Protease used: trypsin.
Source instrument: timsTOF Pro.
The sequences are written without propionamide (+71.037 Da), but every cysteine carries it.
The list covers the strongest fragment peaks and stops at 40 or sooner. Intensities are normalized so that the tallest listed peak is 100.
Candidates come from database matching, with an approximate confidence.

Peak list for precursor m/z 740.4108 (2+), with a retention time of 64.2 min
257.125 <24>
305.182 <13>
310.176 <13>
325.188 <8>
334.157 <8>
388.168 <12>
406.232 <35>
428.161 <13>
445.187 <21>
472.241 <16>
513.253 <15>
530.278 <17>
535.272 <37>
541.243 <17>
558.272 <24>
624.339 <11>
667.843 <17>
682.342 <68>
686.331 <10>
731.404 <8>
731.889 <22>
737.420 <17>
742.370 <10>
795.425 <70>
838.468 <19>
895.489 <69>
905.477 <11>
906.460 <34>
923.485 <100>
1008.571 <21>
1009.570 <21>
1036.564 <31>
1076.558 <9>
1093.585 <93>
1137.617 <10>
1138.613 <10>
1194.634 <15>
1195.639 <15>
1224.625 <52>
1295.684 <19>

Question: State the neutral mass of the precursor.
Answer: 1478.807 Da, where the mass equals 2 times (m/z − 1.00728).

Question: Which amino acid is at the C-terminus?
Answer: The residue is lysine (K).

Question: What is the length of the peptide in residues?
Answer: Its length is 14 residues.

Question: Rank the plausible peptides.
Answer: LATGELGTLTNVYK 0.99

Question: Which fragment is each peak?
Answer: {"310.176": "y2", "325.188": "b4-H2O", "472.241": "b5", "624.339": "y5", "731.404": "p-H2O++", "731.889": "p-NH3++", "737.420": "y6", "838.468": "y7", "895.489": "y8", "1008.571": "y9", "1009.570": "y9 isotope", "1137.617": "y10", "1138.613": "y10 isotope", "1194.634": "y11", "1195.639": "y11 isotope", "1295.684": "y12"}

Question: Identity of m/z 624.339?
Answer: The peak at m/z 624.339 belongs to y5, i.e. the last 5 residues (TNVYK), charge 1+.